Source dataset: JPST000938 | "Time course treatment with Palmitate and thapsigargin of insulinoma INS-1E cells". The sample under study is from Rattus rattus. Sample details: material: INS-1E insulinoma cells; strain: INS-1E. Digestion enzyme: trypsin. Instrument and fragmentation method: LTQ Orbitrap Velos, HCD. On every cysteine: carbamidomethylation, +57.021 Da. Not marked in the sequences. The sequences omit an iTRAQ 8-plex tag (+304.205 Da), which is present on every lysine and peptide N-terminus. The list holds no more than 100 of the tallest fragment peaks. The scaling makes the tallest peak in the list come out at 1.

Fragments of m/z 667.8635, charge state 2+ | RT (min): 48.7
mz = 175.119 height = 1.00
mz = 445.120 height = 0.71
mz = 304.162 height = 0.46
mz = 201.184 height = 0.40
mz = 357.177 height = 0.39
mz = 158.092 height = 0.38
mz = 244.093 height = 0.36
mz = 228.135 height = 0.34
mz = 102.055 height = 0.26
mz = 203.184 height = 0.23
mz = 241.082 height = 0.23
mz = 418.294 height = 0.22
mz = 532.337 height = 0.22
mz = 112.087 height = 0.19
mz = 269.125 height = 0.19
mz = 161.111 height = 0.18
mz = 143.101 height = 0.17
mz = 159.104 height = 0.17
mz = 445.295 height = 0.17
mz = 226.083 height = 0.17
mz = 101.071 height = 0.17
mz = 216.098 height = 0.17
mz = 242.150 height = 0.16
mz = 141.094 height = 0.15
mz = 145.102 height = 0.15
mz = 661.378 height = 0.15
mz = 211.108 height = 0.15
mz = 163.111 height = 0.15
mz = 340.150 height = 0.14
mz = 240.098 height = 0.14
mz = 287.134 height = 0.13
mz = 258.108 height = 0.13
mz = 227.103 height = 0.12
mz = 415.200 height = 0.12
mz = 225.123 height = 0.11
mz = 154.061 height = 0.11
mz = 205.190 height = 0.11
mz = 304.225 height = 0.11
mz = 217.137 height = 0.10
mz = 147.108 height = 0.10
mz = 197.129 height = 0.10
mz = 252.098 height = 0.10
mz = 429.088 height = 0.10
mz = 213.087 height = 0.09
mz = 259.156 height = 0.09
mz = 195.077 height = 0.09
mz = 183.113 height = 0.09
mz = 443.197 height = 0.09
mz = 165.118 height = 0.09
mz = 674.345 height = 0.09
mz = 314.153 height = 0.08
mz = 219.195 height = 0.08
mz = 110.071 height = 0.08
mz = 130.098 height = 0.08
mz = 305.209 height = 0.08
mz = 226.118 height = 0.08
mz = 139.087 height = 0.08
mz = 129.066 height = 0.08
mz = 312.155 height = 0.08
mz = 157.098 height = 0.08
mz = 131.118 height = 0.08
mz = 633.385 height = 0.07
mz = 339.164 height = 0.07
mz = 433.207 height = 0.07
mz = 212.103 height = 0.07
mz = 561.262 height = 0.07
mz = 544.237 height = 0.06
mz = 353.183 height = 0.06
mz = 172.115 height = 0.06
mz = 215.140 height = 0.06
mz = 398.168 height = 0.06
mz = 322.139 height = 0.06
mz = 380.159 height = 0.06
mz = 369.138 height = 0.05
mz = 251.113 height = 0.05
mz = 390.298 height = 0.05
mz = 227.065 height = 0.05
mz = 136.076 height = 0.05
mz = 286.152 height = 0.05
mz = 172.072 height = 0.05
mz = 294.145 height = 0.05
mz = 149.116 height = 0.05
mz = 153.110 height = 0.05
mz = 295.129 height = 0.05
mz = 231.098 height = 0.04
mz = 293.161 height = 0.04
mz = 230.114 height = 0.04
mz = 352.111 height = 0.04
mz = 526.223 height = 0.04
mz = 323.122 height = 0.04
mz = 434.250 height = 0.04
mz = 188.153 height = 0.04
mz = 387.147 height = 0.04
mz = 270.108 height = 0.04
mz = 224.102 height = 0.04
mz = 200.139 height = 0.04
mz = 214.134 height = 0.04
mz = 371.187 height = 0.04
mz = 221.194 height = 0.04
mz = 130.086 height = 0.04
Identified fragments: [(101.071, "imm(Q)"), (102.055, "imm(E)"), (112.087, "imm(R-NH3)"), (158.092, "y1-NH3"), (175.119, "y1"), (286.152, "y2-H2O"), (287.134, "y2-NH3"), (304.162, "y2"), (305.209, "whole tag"), (339.164, "NEL-H2O internal"), (353.183, "ELQ-H2O internal"), (357.177, "NEL internal"), (369.138, "QEE-H2O internal"), (371.187, "ELQ internal"), (387.147, "QEE internal"), (390.298, "a1"), (415.200, "y3-H2O"), (418.294, "b1"), (433.207, "y3"), (532.337, "b2"), (544.237, "y4-NH3"), (561.262, "y4"), (633.385, "a3"), (661.378, "b3"), (674.345, "y5")]
Proposed peptide: LNELQEER
Confidence: confident
Mods: only the fixed ones
Theoretical neutral mass: 1333.7144 Da
Explained intensity: 35%
Backbone bonds with an ion: 7 of 7
Source protein: S-phase cyclin A-associated protein in the ER (Scaper, A0ABK0M1U7)
Residues the ladder does not order: none